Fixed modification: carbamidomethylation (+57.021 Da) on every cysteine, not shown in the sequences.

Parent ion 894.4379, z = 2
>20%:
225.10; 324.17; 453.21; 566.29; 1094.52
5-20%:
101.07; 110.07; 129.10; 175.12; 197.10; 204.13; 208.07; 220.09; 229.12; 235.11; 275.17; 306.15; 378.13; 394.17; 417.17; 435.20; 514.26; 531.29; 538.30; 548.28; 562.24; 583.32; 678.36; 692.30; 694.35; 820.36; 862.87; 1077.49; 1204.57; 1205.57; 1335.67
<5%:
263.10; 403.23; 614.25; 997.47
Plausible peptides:
* SHVELQPGFDFQQAGK, almost certain, 99%
Modifications: none; Molecular formula: C80H118N22O25; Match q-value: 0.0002; Order taken from the database: S1-H2, G8-D10, G15-K16
Fragment matches: 101.07 (Q immonium) | 110.07 (H immonium) | 129.10 (y1-H2O) | 197.10 (a2) | 204.13 (y2) | 225.10 (b2) | 229.12 (internal VE) | 235.11 (internal FD-CO) | 263.10 (internal FD) | 275.17 (y3) | 306.15 (b3-H2O) | 324.17 (b3) | 403.23 (y4) | 417.17 (internal PGFD) | 435.20 (b4-H2O) | 453.21 (b4) | 514.26 (y5-NH3) | 531.29 (y5) | 538.30 (a5) | 548.28 (b5-H2O) | 566.29 (b5) | 678.36 (y6) | 692.30 (internal PGFDFQ) | 694.35 (b6) | 997.47 (y9) | 1077.49 (y10-NH3) | 1094.52 (y10) | 1204.57 (y11-H2O) | 1335.67 (y12)

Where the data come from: Digest: trypsin. Spectra were recorded on Q Exactive HF using HCD fragmentation.